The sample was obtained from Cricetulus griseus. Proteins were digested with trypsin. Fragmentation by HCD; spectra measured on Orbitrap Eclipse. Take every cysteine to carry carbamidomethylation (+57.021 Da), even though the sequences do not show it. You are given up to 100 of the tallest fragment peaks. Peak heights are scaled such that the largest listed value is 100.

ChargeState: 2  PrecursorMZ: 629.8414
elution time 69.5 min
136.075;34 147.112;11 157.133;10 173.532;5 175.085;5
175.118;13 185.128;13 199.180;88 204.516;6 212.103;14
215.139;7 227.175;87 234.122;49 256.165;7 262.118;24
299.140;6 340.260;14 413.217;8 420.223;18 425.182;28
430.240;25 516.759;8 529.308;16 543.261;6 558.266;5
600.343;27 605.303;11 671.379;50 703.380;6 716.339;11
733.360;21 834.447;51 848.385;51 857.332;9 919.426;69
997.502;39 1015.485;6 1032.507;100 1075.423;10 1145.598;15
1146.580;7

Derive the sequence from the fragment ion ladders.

For precursor m/z 629.8414 and charge 2+: neutral mass 1257.668 Da.

y fragments, read from the C-terminus, starting with one water and one proton (19.018):
y1 147.112: +128.094 = K
y3 420.223: +273.111 = a gap that may be C(+57.02) + L/I, or S + W (this step gives no order)
y5 605.303: +185.080 = a gap that may be A + N, or G + Q (this step gives no order)
y6 733.360: +128.057 = Q
y7 848.385: +115.025 = D
y8 919.426: +71.041 = A
y9 1032.507: +113.081 = L/I
y10 1145.598: +113.091 = L/I
The last y ion falls 113.08 short of MH+, which corresponds to L/I

b series | from N-terminus | start H+ (1.007):
b2 227.175: +226.168 = possibly L/I + L/I
b3 340.260: +113.085 = L/I

Putting the steps together: LLLADQ[185.080 Da][273.111 Da]K. This is not a full sequence. Any L could be I.

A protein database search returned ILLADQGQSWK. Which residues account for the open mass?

Gap 185.080 -> GQ (185.080)
Gap 273.111 -> SW (273.111)
Whole peptide: calculated 1257.672 Da, measured 1257.668.

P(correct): 99%
Ions assigned: 147.112 y1, 157.133 int LA-CO, 185.128 int LA, 199.180 a2, 227.175 b2, 340.260 b3, 420.223 y3, 516.759 y9^2, 605.303 y5, 716.339 y6-NH3, 733.360 y6, 848.385 y7, 919.426 y8, 1015.485 y9-NH3, 1032.507 y9, 1145.598 y10